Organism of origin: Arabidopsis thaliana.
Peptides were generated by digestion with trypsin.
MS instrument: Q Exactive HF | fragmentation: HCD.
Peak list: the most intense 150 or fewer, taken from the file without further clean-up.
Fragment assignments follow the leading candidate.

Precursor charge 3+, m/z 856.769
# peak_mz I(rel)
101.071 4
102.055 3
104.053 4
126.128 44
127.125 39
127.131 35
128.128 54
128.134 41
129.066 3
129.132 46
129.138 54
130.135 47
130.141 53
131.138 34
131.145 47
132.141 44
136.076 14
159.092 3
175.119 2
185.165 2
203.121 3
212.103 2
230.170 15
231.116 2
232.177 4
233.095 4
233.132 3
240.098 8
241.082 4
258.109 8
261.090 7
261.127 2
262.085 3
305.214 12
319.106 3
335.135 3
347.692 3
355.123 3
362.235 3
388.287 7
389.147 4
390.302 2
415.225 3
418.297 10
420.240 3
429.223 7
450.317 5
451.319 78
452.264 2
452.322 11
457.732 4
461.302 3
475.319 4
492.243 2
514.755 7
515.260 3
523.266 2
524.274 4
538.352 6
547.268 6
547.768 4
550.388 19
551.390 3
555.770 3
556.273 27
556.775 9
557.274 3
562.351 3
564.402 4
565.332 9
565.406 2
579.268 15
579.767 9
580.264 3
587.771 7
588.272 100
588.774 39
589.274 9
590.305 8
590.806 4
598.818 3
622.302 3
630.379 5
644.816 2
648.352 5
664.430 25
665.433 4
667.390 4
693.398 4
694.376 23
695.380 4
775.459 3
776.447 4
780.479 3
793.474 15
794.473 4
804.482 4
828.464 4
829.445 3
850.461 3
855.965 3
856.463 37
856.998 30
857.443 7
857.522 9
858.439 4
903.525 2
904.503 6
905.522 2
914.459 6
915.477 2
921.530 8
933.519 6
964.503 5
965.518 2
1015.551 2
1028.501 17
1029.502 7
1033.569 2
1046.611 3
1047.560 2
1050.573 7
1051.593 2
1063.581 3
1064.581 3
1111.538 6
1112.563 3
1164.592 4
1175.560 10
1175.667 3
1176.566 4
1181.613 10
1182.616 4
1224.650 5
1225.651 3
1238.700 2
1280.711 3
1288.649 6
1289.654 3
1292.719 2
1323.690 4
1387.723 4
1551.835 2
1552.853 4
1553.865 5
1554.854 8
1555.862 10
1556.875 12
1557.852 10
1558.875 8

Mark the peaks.
101.071	imm(Q)
102.055	imm(E)
104.053	imm(M)
126.128	reporter
127.125	reporter
127.131	reporter
128.128	reporter
128.134	reporter
129.132	reporter
129.138	reporter
130.135	reporter
130.141	reporter
131.138	reporter
131.145	reporter
132.141	reporter
136.076	imm(Y)
305.214	tag ion
319.106	int GNM(ox)
335.135	int YGN
389.147	int MEQ
390.302	a1
418.297	b1
451.319	y1
452.264	y5-H2O++
452.322	y1 isotope
550.388	y2
551.390	y2 isotope
565.332	b2
630.379	b3-CH4SO
664.430	y3
665.433	y3 isotope
694.376	b3
695.380	b3 isotope
775.459	y4-H2O
776.447	y4-NH3
793.474	y4
794.473	y4 isotope
850.461	b5-CH4SO
903.525	y5-H2O
904.503	y5-NH3
914.459	b5
921.530	y5
964.503	b6-CH4SO
1028.501	b6
1029.502	b6 isotope
1050.573	y6
1111.538	b7-CH4SO
1164.592	y7-NH3
1181.613	y7
1182.616	y7 isotope
1323.690	b9-CH4SO

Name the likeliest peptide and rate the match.
* (tmtpro)-LM(ox)EYGNM(ox)LVMEQENVK(tmtpro) (confidence 99%)
Probable co-eluting peptide: (tmtpro)-GLSLEEIESK(tmtpro) (2+, m/z 857.00): b2 475.319, y2 538.352, b3 562.351, y3 667.390, y4 780.479, b5 804.482, b6 933.519